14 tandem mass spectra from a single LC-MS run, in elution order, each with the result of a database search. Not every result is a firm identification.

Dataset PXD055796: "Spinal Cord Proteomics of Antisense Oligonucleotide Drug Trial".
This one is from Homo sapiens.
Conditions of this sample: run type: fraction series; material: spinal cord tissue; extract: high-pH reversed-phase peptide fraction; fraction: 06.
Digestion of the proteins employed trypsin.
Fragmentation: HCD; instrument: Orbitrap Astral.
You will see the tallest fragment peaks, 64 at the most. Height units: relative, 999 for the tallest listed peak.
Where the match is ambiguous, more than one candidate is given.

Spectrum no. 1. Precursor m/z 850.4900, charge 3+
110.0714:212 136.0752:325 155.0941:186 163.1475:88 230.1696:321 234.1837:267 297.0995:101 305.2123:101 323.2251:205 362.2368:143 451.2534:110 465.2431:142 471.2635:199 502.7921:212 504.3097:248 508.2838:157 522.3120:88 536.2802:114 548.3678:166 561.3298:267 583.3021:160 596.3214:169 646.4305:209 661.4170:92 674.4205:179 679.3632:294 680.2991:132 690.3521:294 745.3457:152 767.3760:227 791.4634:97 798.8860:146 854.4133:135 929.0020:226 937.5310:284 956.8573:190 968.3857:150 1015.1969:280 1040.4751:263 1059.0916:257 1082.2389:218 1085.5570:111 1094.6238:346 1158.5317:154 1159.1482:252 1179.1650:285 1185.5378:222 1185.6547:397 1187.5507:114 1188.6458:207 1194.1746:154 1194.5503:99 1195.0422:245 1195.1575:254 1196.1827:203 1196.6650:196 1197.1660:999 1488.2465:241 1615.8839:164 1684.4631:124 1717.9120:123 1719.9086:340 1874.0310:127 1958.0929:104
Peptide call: [TMTpro]-GAAGLP[Oxidation]GPK[TMTpro]GDRGDAGPK[TMTpro]
Reliability: moderate, 65%
Alternative assignments: none in contention
Measured neutral mass: 2548.448 Da
Peaks accounted for: 305.21 is intact tag | 362.24 is b1 | 502.79 is y7++ | 504.31 is b3 | 548.37 is y2 | 561.33 is b4 | 674.42 is b5 | 791.46 is y5 | 929.00 is b14-NH3++ | 937.53 is b14++ | 1059.09 is y16++ | 1094.62 is y17++ | 1874.03 is b14

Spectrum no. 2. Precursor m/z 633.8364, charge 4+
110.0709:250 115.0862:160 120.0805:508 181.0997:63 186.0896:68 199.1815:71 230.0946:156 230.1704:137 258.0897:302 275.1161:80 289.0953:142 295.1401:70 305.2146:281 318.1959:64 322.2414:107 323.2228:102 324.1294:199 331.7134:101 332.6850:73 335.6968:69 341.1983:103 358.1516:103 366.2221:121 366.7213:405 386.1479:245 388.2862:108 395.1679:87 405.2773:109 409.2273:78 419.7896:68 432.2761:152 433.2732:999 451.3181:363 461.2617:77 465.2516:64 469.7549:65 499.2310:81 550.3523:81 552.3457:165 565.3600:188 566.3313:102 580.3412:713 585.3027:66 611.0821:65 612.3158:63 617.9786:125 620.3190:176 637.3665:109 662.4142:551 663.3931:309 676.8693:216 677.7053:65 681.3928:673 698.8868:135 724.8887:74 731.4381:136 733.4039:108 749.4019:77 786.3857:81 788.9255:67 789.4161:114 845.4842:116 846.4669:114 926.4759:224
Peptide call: [TMTpro]-QFTPC[Carbamidomethyl]QLLADHAN[Ammonia-loss]SPNK[TMTpro]
Reliability: very low, 30%
Alternative assignments: none in contention
Measured neutral mass: 2531.316 Da
Peaks accounted for: 110.07 is imm(H) | 120.08 is imm(F) | 230.09 is int PC[Carbamidomethyl]-CO | 258.09 is int PC[Carbamidomethyl] | 289.10 is int C[Carbamidomethyl]Q | 305.21 is intact tag | 324.13 is int ADH | 331.71 is y3++ | 366.22 is y4-H2O++ | 366.72 is y4-NH3++ | 386.15 is int PC[Carbamidomethyl]Q | 395.17 is int ADHA | 405.28 is a1 | 433.27 is b1 | 451.32 is y1 | 499.23 is int PC[Carbamidomethyl]QL | 552.35 is a2 | 565.36 is y2 | 580.34 is b2 | 585.30 is y8++ | 612.32 is int PC[Carbamidomethyl]QLL | 617.98 is y14+++ | 662.41 is y3 | 681.39 is b3 | 724.89 is y11-H2O++ | 731.44 is y4-H2O | 788.93 is y12-H2O++ | 789.42 is y12-NH3++ | 846.47 is y5 | 926.48 is y14++

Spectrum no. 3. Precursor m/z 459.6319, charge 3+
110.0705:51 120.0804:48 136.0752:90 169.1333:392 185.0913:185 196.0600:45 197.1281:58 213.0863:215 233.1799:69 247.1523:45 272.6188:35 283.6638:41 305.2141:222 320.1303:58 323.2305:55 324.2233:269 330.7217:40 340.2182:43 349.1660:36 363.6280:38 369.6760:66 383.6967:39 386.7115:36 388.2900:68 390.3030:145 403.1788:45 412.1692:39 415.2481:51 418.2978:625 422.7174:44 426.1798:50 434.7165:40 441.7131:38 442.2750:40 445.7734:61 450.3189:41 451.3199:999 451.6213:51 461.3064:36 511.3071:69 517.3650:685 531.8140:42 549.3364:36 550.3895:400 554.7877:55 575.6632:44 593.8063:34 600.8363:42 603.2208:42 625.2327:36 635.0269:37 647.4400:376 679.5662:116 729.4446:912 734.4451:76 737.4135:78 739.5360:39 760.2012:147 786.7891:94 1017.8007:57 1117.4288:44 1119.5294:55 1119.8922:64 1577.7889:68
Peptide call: [TMTpro]-LVPDPVK[TMTpro] picked at isotope +1
Reliability: high, 95%
Alternative assignments: none in contention
Matched intensity: 67%
Cleavages seen: 5 of 6
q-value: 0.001
Protein: Plexin-C1 (PLXNC1, O60486)
Measured neutral mass: 1375.874 Da (M+1 peak)
Peaks accounted for: 169.13 is int VP-CO | 185.09 is int PD-CO | 197.13 is int VP | 213.09 is int PD | 305.21 is intact tag | 324.22 is y3++ | 390.30 is a1 | 418.30 is b1 | 451.32 is y1 | 517.37 is b2 | 550.39 is y2 | 647.44 is y3 | 729.44 is b4

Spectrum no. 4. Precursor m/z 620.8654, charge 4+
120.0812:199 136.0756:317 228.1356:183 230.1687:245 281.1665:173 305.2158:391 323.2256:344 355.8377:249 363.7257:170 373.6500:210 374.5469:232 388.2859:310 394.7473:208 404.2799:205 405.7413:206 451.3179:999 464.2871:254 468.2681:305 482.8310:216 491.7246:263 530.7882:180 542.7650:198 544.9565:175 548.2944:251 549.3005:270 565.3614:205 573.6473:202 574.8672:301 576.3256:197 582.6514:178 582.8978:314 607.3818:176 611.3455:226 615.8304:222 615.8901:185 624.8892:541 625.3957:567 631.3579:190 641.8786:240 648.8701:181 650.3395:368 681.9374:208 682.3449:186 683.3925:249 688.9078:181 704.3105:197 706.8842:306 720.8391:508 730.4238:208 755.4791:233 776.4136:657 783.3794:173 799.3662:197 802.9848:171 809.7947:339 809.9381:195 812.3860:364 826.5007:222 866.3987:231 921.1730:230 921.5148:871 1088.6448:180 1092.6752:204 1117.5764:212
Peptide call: [TMTpro]-QDLDINNITTYK[TMTpro]K[TMTpro] picked at isotope +2
Reliability: moderate, 65%
Alternative assignments: none in contention
Measured neutral mass: 2479.432 Da (M+2 peak)
Peaks accounted for: 136.08 is imm(Y) | 305.22 is intact tag | 451.32 is y1 | 548.29 is b2 | 549.30 is b2 13C | 565.36 is y4-H2O++ | 615.89 is y5-H2O++ | 624.89 is y5++ | 625.40 is y5++ 13C | 776.41 is b4 | 1117.58 is b7

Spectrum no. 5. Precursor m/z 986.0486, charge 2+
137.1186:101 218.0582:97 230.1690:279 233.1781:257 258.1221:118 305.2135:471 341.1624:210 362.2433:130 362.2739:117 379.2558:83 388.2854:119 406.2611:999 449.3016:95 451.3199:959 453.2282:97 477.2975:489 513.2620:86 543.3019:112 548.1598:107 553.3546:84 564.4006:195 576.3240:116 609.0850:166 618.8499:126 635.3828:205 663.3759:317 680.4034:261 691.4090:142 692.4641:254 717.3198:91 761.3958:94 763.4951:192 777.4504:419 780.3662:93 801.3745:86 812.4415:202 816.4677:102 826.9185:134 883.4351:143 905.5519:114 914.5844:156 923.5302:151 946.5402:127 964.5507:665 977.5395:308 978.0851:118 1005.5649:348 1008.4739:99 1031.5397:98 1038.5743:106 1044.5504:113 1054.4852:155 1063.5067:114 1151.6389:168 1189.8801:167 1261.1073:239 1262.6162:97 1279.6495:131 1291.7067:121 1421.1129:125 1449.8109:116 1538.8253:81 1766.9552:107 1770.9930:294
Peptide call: [TMTpro]-TAWRLDC[Carbamidomethyl]AQLK[TMTpro] picked at isotope +1
Reliability: high, 90%
Alternative assignments: none in contention
Matched intensity: 36%
Cleavages seen: 9 of 10
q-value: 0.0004
Protein: 2',3'-cyclic-nucleotide 3'-phosphodiesterase (CNP, P09543)
Measured neutral mass: 1970.083 Da (M+1 peak)
Peaks accounted for: 305.21 is intact tag | 406.26 is b1 | 449.30 is a2 | 451.32 is y1 | 477.30 is b2 | 564.40 is y2 | 576.32 is y7++ | 635.38 is a3 | 663.38 is b3 | 692.46 is y3 | 763.50 is y4 | 923.53 is y5 | 1151.64 is y7

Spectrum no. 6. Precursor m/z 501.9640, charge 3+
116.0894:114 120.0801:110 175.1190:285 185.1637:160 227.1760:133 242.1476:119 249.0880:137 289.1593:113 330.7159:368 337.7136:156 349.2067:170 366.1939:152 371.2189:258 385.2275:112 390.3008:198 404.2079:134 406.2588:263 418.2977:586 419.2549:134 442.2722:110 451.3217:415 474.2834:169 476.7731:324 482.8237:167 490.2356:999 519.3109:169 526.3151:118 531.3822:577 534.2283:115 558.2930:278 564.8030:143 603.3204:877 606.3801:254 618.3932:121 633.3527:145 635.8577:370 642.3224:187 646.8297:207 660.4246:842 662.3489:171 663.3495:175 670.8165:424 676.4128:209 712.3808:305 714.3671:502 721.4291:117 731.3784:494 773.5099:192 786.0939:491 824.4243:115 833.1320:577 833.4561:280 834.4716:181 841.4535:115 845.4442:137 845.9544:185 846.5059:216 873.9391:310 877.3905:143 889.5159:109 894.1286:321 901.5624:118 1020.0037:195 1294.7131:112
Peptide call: [TMTpro]-LLELQISNNR
Reliability: very high, 99%
Alternative assignments: none in contention
Matched intensity: 33%
Cleavages seen: 8 of 9
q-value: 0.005
Protein: Ribonuclease inhibitor (RNH1, P13489)
Measured neutral mass: 1502.870 Da
Peptide ends: one end was not made by the enzyme
Peaks accounted for: 175.12 is y1 | 289.16 is y2 | 366.19 is y6++ | 390.30 is a1 | 418.30 is b1 | 490.24 is y4 | 531.38 is b2 | 603.32 is y5 | 660.42 is b3 | 731.38 is y6 | 773.51 is b4 | 901.56 is b5

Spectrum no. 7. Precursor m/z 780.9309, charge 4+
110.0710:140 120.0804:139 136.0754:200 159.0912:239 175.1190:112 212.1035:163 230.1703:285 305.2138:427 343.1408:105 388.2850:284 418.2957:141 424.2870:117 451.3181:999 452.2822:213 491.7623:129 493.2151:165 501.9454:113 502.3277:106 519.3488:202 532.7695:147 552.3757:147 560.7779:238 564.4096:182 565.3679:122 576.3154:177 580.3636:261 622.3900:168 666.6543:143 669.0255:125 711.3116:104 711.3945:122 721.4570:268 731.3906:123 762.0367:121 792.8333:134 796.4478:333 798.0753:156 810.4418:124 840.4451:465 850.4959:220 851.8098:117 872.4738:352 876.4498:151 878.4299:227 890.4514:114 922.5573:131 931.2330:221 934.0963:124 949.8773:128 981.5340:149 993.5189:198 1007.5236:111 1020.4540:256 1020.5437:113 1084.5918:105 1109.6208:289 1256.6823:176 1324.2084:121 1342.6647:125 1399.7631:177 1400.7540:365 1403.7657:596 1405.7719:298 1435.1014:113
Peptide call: [TMTpro]-LTYNPDESSK[TMTpro]PNMIDAATLK[TMTpro]
Reliability: high, 90%
Alternative assignments: none in contention
Matched intensity: 23%
Cleavages seen: 7 of 19
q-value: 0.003
Protein: Fibrinogen gamma chain (FGG, P02679)
Measured neutral mass: 3119.694 Da
Peptide ends: one end was not made by the enzyme
Peaks accounted for: 136.08 is imm(Y) | 305.21 is intact tag | 418.30 is b1 | 451.32 is y1 | 519.35 is b2 | 564.41 is y2 | 796.45 is b4 | 872.47 is b10++ | 922.56 is y6

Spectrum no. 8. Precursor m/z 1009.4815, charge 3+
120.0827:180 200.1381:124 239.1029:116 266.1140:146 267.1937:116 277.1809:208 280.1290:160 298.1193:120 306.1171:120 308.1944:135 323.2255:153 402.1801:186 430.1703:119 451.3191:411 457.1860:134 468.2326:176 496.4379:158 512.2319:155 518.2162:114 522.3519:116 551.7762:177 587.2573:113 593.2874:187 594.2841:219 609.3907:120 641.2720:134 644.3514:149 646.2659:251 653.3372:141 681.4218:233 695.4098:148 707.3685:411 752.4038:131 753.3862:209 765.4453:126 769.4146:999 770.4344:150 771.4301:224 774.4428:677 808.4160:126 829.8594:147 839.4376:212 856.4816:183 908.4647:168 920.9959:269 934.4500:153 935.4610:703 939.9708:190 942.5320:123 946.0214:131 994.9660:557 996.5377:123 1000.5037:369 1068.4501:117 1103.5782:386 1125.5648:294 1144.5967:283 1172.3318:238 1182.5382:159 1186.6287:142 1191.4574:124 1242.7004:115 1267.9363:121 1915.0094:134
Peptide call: [TMTpro]-EC[Carbamidomethyl]LPMPSMNSAAQFC[Carbamidomethyl]NIC[Carbamidomethyl]SAK[TMTpro] picked at isotope +2
Reliability: moderate, 75%
Alternative assignments: [TMTpro]-EC[Carbamidomethyl]LPMPSMN[Deamidated]SAAQFC[Carbamidomethyl]NIC[Carbamidomethyl]SAK[TMTpro] picked at isotope +1 [very low, 10%]
The extra dalton could be deamidation or an isotope peak.
Protein: Vacuolar protein sorting-associated protein 41 homolog (VPS41, P49754)
Measured neutral mass: 3025.423 Da (M+2 peak)
Peaks accounted for for the first candidate: 120.08 is imm(F) | 430.17 is int PSMN | 451.32 is y1 | 522.35 is y2 | 594.28 is b2 | 609.39 is y3 | 707.37 is b3 | 769.41 is y4 | 935.46 is b5 | 996.54 is y6

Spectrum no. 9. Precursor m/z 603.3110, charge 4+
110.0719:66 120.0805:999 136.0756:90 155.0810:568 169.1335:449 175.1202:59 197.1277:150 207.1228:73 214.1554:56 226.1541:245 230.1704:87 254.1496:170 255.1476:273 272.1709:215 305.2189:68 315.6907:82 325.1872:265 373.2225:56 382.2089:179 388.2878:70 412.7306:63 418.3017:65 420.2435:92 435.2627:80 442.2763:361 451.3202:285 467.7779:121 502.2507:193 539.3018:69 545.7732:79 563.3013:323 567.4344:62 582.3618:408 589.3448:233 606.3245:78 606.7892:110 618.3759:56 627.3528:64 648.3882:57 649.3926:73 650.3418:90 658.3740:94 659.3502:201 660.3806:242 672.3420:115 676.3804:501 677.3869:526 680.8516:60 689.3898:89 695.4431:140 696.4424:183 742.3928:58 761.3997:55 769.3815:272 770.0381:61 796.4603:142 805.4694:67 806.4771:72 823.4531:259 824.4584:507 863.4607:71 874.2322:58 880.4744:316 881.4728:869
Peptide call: [TMTpro]-DWYPHSRLFDQ[Deamidated]AFGLPR
Reliability: high, 85%
Alternative assignments: none in contention
Matched intensity: 27%
Cleavages seen: 10 of 16
Protein: Heat shock protein beta-1 (HSPB1, P04792)
Measured neutral mass: 2409.215 Da
Peaks accounted for: 110.07 is imm(H) | 120.08 is imm(F) | 136.08 is imm(Y) | 175.12 is y1 | 255.15 is y2-NH3 | 272.17 is y2 | 420.24 is b1 | 442.28 is y4 | 502.25 is b5++ | 545.77 is b6++ | 589.34 is y5 | 606.32 is b2 | 660.38 is y6 | 769.38 is b3

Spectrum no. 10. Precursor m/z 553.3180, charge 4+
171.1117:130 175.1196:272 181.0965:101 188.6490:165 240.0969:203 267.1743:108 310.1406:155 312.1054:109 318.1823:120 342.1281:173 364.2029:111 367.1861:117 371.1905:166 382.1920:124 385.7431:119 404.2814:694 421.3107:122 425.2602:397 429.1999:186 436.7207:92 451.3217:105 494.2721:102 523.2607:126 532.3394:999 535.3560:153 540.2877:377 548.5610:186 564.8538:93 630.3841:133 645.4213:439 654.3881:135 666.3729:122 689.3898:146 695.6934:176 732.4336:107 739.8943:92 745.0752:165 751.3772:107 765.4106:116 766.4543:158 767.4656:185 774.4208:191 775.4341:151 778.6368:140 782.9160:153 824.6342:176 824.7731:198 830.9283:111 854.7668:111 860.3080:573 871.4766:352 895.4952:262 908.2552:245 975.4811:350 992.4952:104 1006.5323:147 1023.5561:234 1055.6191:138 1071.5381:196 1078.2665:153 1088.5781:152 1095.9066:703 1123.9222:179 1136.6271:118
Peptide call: [TMTpro]-VQLPTETLQELLDLHR picked at isotope +1
Reliability: very high, 99%
Alternative assignments: none in contention
Matched intensity: 39%
Cleavages seen: 10 of 15
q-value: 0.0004
Measured neutral mass: 2209.243 Da (M+1 peak)
Peaks accounted for: 175.12 is y1 | 318.18 is y5-H2O++ | 371.19 is int LQE | 404.28 is b1 | 425.26 is y3 | 429.20 is int PTET | 523.26 is y4-NH3 | 532.34 is b2 | 540.29 is y4 | 548.56 is precursor-H2O++++ | 645.42 is b3 | 766.45 is y6 | 782.92 is y13++ | 895.50 is y7 | 1006.53 is y8-NH3 | 1023.56 is y8 | 1136.63 is y9

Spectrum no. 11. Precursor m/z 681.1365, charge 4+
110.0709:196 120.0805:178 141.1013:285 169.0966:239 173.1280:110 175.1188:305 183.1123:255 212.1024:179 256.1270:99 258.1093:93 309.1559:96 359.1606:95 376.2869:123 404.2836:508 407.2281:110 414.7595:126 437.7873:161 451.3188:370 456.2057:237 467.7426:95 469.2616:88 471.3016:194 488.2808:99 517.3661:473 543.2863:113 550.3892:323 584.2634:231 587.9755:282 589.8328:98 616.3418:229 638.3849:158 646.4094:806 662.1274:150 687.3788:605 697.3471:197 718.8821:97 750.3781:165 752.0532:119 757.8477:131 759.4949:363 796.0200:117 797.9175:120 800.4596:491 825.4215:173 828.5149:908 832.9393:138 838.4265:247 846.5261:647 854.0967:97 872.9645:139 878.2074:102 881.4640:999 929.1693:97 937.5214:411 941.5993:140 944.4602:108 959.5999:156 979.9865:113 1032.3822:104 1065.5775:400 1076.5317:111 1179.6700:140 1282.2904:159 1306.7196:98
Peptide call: [TMTpro]-VLELSIPASAEQIQHLAGAIAER picked at isotope +1
Reliability: very high, 99%
Alternative assignments: none in contention
Matched intensity: 65%
Cleavages seen: 16 of 22
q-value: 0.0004
Protein: Laminin subunit beta-2 (LAMB2, P55268)
Measured neutral mass: 2720.517 Da (M+1 peak)
Peaks accounted for: 110.07 is imm(H) | 141.10 is int PA-CO | 169.10 is int PA | 175.12 is y1 | 256.13 is int PAS | 258.11 is int EQ | 376.29 is a1 | 404.28 is b1 | 456.21 is int PASAE | 469.26 is y9++ | 488.28 is y4 | 517.37 is b2 | 584.26 is int PASAEQ | 587.98 is y17+++ | 589.83 is y11++ | 616.34 is y6 | 646.41 is b3 | 687.38 is y7 | 759.49 is b4 | 800.46 is y8 | 828.51 is b5-H2O | 832.94 is y16++ | 846.53 is b5 | 881.46 is y17++ | 937.52 is y9 | 941.60 is b6-H2O | 959.60 is b6 | 1065.58 is y10 | 1306.72 is y12

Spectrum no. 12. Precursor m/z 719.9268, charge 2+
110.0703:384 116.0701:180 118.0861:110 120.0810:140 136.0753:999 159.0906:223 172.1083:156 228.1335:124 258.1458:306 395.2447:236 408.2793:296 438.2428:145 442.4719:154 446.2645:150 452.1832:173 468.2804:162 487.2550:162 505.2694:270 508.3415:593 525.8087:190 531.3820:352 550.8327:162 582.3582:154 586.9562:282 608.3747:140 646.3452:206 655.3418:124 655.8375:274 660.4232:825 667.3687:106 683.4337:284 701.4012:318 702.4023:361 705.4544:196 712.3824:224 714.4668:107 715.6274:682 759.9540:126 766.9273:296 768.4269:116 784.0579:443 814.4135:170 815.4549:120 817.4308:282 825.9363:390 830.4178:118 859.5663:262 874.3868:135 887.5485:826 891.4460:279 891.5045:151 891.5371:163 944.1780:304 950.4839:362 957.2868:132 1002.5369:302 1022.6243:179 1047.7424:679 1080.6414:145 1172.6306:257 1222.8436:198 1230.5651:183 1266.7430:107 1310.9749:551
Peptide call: [TMTpro]-LIELNYLGTV
Reliability: low, 45%
Alternative assignments: none in contention
Measured neutral mass: 1437.839 Da
Peaks accounted for: 118.09 is y1 | 136.08 is imm(Y) | 258.15 is y3-H2O | 531.38 is b2 | 660.42 is b3 | 887.55 is b5 | 891.45 is y8-NH3

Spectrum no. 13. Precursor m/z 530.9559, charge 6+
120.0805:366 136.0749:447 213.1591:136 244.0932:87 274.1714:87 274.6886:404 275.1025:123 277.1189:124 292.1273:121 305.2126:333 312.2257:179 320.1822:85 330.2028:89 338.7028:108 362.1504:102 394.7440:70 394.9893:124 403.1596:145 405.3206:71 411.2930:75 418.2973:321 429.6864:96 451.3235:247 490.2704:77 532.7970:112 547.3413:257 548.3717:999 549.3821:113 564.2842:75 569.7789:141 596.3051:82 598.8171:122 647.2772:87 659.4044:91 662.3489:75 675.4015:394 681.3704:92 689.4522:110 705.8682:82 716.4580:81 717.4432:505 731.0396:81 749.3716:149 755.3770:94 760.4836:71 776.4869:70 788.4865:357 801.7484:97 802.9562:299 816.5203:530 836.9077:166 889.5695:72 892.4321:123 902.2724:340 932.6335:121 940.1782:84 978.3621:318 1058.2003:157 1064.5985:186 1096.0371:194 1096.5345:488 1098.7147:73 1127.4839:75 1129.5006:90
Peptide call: [TMTpro]-LEQLFEMADQYQYQVVLVEPK[TMTpro] picked at isotope +2
Reliability: high, 90%
Alternative assignments: none in contention
Matched intensity: 40%
Cleavages seen: 9 of 20
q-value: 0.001
Protein: 2',3'-cyclic-nucleotide 3'-phosphodiesterase (CNP, P09543)
Measured neutral mass: 3179.692 Da (M+2 peak)
Peaks accounted for: 120.08 is imm(F) | 136.07 is imm(Y) | 274.69 is y2++ | 305.21 is intact tag | 330.20 is y3-H2O++ | 418.30 is b1 | 451.32 is y1 | 490.27 is int YQVV | 547.34 is b2 | 548.37 is y2 | 659.40 is y3-H2O | 675.40 is b3 | 776.49 is y4 | 788.49 is b4 | 889.57 is y5 | 1064.60 is b6

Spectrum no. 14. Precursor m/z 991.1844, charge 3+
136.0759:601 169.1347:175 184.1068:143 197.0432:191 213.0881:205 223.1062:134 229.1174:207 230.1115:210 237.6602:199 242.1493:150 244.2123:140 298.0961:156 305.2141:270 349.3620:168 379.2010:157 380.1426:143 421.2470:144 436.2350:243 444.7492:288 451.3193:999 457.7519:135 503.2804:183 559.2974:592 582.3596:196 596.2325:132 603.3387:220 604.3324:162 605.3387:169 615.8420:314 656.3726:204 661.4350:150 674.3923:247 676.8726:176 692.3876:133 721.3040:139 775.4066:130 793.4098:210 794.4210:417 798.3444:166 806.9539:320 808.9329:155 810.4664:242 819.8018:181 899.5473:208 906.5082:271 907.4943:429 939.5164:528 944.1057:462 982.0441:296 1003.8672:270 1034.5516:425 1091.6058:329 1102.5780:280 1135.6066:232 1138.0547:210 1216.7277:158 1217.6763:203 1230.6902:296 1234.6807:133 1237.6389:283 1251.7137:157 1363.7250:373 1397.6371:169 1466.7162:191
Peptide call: [TMTpro]-WNSTLQTLVASYEAYEDLMK[TMTpro] picked at isotope +1
Reliability: very high, 99%
Alternative assignments: none in contention
Matched intensity: 32%
Cleavages seen: 10 of 19
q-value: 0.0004
Protein: Tyrosine-protein phosphatase non-receptor type 23 (PTPN23, Q9H3S7)
Measured neutral mass: 2970.531 Da (M+1 peak)
Peaks accounted for: 136.08 is imm(Y) | 305.21 is intact tag | 380.14 is int SYE | 451.32 is y1 | 582.36 is y2 | 605.34 is b2 | 775.41 is b4-H2O | 793.41 is b4 | 810.47 is y4 | 906.51 is b5 | 939.52 is y5 | 1034.55 is b6 | 1102.58 is y6 | 1135.61 is b7 | 1230.69 is b8-H2O